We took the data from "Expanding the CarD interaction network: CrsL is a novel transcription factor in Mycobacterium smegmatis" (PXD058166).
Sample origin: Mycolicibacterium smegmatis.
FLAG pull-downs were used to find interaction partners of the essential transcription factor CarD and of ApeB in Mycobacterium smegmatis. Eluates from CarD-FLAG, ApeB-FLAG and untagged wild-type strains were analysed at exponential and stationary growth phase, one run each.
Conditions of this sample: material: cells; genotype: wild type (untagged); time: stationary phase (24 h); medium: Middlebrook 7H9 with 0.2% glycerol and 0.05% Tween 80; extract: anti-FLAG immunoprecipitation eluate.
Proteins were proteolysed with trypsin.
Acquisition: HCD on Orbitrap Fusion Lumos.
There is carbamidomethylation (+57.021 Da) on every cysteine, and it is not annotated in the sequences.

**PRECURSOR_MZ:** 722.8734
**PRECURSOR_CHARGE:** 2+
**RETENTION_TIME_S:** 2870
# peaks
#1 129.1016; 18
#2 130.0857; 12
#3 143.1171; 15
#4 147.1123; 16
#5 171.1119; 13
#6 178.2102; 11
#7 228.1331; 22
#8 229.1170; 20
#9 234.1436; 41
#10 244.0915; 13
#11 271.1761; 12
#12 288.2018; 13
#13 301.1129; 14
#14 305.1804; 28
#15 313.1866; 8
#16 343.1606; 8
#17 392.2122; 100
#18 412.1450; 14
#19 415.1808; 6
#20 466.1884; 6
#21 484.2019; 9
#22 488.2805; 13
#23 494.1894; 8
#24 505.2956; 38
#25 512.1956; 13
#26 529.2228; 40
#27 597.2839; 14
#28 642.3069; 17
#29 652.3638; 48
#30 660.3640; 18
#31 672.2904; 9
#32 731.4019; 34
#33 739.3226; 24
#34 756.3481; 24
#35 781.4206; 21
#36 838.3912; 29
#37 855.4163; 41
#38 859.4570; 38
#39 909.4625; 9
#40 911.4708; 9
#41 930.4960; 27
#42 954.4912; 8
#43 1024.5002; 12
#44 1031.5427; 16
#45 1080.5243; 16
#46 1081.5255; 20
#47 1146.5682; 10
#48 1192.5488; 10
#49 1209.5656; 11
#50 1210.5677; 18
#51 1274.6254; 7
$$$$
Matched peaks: y2 +LR (288.20); y4 +AE (488.28); y6 +TA (660.36); y7 +A (731.40); y8 +Q (859.46); y9 +A (930.50); y10 +T (1031.54); y11 +D (1146.57); y13 +GA (1274.63); b2 +GI (171.11); b3 +G (228.13); y2-NH3 (271.18); a2 (143.12); GAD internal (244.09)
Likeliest peptide: GIGADTAQATAAELR, secure, 99%
PTMs: none
Chemical formula: C59H101N19O23
Monoisotopic mass: 1443.7318 Da
Precursor error: +0.3 ppm
Share of listed intensity explained: 25%
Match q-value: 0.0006
From protein: Cell wall synthesis protein CwsA (cwsA, A0QNF5)
Protein positions: 35-49
Neutral mass: 1443.732 Da
Residues whose order the peaks leave open: G1-I2, T10-A11, A12-E13, L14-R15